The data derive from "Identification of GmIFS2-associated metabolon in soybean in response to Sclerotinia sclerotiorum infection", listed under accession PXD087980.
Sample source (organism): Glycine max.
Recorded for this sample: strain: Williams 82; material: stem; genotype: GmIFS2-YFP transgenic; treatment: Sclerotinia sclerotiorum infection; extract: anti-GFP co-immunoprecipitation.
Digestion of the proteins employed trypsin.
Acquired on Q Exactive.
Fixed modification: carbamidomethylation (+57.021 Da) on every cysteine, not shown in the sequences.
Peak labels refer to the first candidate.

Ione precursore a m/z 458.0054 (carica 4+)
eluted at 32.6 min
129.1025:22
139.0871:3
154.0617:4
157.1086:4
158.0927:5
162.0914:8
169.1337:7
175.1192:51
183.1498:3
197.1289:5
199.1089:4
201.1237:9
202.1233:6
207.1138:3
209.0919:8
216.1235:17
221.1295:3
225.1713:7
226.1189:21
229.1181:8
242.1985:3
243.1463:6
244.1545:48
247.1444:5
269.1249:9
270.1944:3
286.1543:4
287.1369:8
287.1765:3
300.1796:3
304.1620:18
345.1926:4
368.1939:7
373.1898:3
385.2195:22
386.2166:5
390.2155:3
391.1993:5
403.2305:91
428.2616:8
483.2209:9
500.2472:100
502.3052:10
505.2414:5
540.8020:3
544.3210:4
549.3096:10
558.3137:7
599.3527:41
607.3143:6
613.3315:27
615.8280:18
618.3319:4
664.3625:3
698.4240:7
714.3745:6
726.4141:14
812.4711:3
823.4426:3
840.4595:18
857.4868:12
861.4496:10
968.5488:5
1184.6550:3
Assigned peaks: 175.1192 is y1, 304.1620 is y2, 403.2305 is y3, 599.3527 is y5, 300.1796 is y5++, 714.3745 is y6, 861.4496 is y7, 270.1944 is b2, 385.2195 is b3, 500.2472 is b4, 613.3315 is b5, 726.4141 is b6, 840.4595 is b7, 968.5488 is b8, 558.3137 is b9++, 615.8280 is b10++, 157.1086 is y1-H2O, 158.0927 is y1-NH3, 286.1543 is y2-H2O, 287.1369 is y2-NH3, 368.1939 is b3-NH3, 483.2209 is b4-NH3, 549.3096 is b9-H2O++, 607.3143 is b10-NH3++, 242.1985 is a2, 698.4240 is a6, 169.1337 is PV-CO internal, 197.1289 is PV internal, 201.1237 is ID-CO internal, 229.1181 is ID internal, 243.1463 is NK internal, 390.2155 is NKF internal, 391.1993 is KFD internal, 505.2414 is NKFD internal
Hits:
#1 RIDDILNKFDPVVER | near certain, 99%
Error: +4.5 ppm; Share of listed intensity explained: 70%; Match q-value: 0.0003